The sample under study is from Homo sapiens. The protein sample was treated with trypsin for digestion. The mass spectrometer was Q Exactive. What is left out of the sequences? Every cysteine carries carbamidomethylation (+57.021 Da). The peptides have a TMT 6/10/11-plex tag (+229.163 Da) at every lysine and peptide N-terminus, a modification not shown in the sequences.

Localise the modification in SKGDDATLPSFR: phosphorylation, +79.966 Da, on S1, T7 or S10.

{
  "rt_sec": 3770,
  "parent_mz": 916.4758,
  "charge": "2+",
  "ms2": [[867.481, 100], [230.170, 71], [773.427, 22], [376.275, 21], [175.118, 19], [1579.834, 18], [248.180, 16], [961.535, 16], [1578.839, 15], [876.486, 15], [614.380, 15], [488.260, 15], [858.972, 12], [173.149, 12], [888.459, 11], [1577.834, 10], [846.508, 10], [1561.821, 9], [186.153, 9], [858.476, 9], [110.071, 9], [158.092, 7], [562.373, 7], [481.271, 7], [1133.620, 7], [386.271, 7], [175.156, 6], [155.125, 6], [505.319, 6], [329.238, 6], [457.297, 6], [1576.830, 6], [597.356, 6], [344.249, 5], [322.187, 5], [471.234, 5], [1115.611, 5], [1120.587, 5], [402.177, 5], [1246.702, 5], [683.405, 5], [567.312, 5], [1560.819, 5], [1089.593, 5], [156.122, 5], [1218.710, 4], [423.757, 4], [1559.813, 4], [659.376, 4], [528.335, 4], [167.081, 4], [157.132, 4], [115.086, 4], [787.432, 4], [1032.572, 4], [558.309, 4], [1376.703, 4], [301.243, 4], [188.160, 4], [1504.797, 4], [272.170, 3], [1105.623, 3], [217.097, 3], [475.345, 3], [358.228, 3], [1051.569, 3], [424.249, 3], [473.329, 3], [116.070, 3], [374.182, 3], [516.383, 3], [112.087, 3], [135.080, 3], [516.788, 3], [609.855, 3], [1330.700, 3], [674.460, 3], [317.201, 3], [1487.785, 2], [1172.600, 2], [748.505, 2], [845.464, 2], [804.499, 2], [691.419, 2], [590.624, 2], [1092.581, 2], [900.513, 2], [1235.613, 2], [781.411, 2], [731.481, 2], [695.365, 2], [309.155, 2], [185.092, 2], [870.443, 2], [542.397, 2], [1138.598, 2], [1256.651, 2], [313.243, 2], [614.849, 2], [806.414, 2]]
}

The modification is on S10: SKGDDATLPS(+79.97)FR. S10, not T7, is consistent with b(7)++ at 567.312, b(7)+ at 1133.620 and b(8)+ at 1246.702. The modification must be on S10, not on S1, to fit b(4)+ at 846.508, b(5)+ at 961.535 and b(7)+ at 1133.620.

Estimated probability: 99%
Matched peaks:
- immonium R-NH3, 112.09
- y(1)-NH3+, 158.09
- y(1)+, 175.12
- whole tag, 230.17
- b(1)+, 317.20
- y(2)+, 322.19
- y(4)-H3PO4+, 488.26
- b(6)++, 516.79
- b(7)-H2O++, 558.31
- b(7)++, 567.31
- b(8)-H2O++, 614.85
- b(2)+, 674.46
- b(3)+, 731.48
- y(7)-H3PO4+, 773.43
- b(4)+, 846.51
- p-H3PO4++, 867.48
- y(8)-H3PO4+, 888.46
- b(5)+, 961.54
- b(6)+, 1032.57
- a(7)+, 1105.62
- b(7)-H2O+, 1115.61
- b(7)+, 1133.62
- a(8)+, 1218.71
- b(8)+, 1246.70